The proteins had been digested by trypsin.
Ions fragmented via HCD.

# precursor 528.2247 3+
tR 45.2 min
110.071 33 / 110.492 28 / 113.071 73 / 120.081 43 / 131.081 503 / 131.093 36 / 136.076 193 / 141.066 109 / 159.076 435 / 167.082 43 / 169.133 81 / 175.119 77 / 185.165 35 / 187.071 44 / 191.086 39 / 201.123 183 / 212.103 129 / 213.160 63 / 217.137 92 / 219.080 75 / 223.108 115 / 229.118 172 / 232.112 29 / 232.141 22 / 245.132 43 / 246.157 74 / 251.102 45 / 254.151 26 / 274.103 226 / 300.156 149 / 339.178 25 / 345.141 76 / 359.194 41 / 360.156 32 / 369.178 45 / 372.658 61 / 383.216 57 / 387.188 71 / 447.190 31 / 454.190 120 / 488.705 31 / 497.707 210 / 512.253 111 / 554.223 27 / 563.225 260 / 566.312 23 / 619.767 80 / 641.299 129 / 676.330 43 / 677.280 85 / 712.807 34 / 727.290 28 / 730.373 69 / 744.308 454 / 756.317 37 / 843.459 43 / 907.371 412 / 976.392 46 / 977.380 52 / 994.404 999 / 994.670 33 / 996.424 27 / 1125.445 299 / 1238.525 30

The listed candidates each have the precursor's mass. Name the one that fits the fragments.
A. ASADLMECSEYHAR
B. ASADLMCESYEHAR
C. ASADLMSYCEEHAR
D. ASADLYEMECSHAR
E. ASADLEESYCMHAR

ASADLMSYCEEHAR, listed as C.

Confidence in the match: 0.99
Peak labels:
110.071,imm. H
131.081,a2
136.076,imm. Y
141.066,b2-H2O
159.076,b2
175.119,y1
187.071,AD internal
191.086,MS-CO internal
201.123,DL-CO internal
212.103,b3-H2O
217.137,LM-CO internal
219.080,MS internal
223.108,SY-CO internal
229.118,DL internal
245.132,LM internal
246.157,y2
251.102,SY internal
274.103,SAD internal
300.156,ADL internal
345.141,b4
360.156,DLM internal
372.658,y6(2+)
383.216,y3
387.188,SADL internal
447.190,DLMS internal
454.190,y7(2+)
488.705,y8-H2O(2+)
497.707,y8(2+)
512.253,y4
554.223,y9-H2O(2+)
563.225,y9(2+)
619.767,y10(2+)
641.299,y5
677.280,y11(2+)
712.807,y12(2+)
727.290,y6-NH3
744.308,y6
756.317,y13(2+)
907.371,y7
976.392,y8-H2O
977.380,y8-NH3
994.404,y8
1125.445,y9
1238.525,y10